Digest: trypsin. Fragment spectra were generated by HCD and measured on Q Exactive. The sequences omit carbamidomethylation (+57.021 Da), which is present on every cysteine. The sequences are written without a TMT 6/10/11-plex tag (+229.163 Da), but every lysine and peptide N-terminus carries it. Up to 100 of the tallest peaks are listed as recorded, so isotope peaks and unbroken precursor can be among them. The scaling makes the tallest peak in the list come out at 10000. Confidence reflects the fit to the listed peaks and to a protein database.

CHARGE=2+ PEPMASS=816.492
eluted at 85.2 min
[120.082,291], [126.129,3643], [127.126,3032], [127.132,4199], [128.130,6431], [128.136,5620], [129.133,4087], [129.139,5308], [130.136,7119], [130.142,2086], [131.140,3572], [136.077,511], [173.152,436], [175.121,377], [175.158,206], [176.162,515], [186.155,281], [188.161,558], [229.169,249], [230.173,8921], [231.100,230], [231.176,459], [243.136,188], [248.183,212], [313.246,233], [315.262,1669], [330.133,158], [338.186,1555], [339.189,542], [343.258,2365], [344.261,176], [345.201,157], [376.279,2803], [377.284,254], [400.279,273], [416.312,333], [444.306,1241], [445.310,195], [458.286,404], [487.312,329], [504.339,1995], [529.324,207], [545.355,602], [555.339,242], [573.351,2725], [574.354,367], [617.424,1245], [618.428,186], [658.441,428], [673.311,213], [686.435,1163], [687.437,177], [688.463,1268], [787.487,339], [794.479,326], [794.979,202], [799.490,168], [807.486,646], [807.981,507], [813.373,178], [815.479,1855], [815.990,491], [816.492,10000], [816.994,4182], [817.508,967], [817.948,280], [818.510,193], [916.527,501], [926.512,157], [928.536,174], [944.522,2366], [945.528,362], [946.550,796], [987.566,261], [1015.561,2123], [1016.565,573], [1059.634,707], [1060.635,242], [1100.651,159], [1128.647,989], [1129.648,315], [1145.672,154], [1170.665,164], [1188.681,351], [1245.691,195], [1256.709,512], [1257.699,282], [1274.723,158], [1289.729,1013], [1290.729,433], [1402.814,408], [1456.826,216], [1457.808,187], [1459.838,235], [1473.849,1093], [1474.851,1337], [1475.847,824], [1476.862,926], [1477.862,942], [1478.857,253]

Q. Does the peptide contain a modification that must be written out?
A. No, nothing to report.

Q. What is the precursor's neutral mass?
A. With 1.00728 as the proton mass, (m/z − 1.00728) × 2 = 1630.969 Da.

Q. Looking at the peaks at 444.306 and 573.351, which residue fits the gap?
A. The observed gap, 129.045, agrees with the residue mass of glutamate (E), 129.043.

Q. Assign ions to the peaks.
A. {"816.492": "precursor++", "230.173": "intact tag", "130.136": "reporter", "128.130": "reporter", "128.136": "reporter", "129.139": "reporter", "127.132": "reporter", "816.994": "precursor++ iso1", "129.133": "reporter", "126.129": "reporter", "131.140": "reporter", "127.126": "reporter", "376.279": "y(1)", "573.351": "b(3)", "944.522": "b(6)", "343.258": "b(1)", "1015.561": "b(7)", "130.142": "reporter", "504.339": "y(2)", "315.262": "a(1)", "688.463": "y(4)", "617.424": "y(3)", "444.306": "b(2)", "686.435": "b(4)", "1289.729": "y(9)", "1128.647": "b(8)", "946.550": "y(6)", "1059.634": "y(7)", "807.486": "precursor-H2O++", "545.355": "a(3)", "1016.565": "b(7) iso1", "1256.709": "b(9)", "807.981": "precursor-H2O++ iso1", "916.527": "a(6)", "231.176": "intact tag iso1", "1290.729": "y(9) iso1", "658.441": "a(4)", "574.354": "b(3) iso1", "945.528": "b(6) iso1", "1188.681": "y(8)", "416.312": "a(2)", "487.312": "y(2)-NH3", "1129.648": "b(8) iso1", "987.566": "a(7)", "377.284": "y(1) iso1", "555.339": "b(3)-H2O", "1060.635": "y(7) iso1", "231.100": "internal TE", "445.310": "b(2) iso1", "243.136": "internal EL", "618.428": "y(3) iso1", "687.437": "b(4) iso1", "344.261": "b(1) iso1", "928.536": "y(6)-H2O", "799.490": "y(5)-H2O", "1170.665": "y(8)-H2O", "1100.651": "a(8)", "330.133": "internal EEA", "926.512": "b(6)-H2O"}

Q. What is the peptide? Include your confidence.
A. LTELEEALQK 99%

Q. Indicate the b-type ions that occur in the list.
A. b1, b2, b3, b4, b6, b7, b8 and b9.